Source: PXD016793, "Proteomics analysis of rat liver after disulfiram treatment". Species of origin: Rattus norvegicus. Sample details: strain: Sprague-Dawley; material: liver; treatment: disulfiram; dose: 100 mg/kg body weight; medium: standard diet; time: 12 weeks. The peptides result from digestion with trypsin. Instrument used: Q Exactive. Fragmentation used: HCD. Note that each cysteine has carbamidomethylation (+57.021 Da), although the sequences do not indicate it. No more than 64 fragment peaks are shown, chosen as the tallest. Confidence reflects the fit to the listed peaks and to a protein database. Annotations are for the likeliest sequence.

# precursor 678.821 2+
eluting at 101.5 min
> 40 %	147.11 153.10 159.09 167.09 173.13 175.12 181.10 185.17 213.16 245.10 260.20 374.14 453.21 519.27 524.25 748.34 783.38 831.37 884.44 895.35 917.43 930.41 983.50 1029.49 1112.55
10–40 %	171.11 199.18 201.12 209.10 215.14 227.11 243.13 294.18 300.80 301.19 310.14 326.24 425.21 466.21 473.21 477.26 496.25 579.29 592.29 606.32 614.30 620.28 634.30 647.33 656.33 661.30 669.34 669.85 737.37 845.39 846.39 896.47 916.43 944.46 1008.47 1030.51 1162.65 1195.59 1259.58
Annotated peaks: [(147.11, "y1 +K"), (260.20, "y2 +L"), (606.32, "y5 +CSV"), (737.37, "y6 +M"), (884.44, "y7 +F"), (983.50, "y8 +V"), (1112.55, "y9 +E"), (1259.58, "y10 +M(+15.99)"), (245.10, "b2 +PM(+15.99)"), (374.14, "b3 +E"), (473.21, "b4 +V"), (620.28, "b5 +F"), (1195.59, "y10-64"), (181.10, "b2-64"), (310.14, "b3-64")]
Match: PM(+15.99)EVFMCSVLK, probability 98%
Mods: oxidation on M2
Molecular formula: C59H97N13O17S3
Calculated mass: 1355.6288 Da
Explained intensity: 27%
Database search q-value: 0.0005
Order not fixed by the main ion series: C7-V9